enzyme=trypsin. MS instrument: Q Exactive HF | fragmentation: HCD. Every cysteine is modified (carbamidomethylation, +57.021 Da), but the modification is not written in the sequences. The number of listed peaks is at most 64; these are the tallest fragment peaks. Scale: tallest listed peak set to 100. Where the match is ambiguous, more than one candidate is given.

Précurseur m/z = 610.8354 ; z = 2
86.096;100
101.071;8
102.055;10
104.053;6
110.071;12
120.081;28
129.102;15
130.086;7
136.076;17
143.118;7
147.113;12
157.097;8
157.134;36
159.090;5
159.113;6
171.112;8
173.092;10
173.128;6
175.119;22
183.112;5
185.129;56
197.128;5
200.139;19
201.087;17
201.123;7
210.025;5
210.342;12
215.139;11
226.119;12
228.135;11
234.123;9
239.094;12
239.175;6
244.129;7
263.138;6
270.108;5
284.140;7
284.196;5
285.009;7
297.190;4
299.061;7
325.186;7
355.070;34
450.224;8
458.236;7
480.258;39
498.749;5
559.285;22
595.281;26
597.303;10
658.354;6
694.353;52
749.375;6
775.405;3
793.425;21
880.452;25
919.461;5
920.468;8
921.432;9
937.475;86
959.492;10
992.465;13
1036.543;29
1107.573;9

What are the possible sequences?
* LAVGSVVDSAFR (99%)

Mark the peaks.
86.10,imm. L/I
937.48,y9+
185.13,b2+
694.35,y6+
480.26,y4+
157.13,a2+
1036.54,y10+
120.08,imm. F
595.28,y5+
880.45,y8+
175.12,y1+
793.43,y7+
129.10,internal VG-CO
226.12,internal VGS-H2O
228.14,internal AVG
1107.57,y11+
171.11,internal AV
157.10,internal VG
244.13,internal VGS
143.12,internal AV-CO
919.46,y9-H2O+
284.20,b3+
775.41,y7-H2O+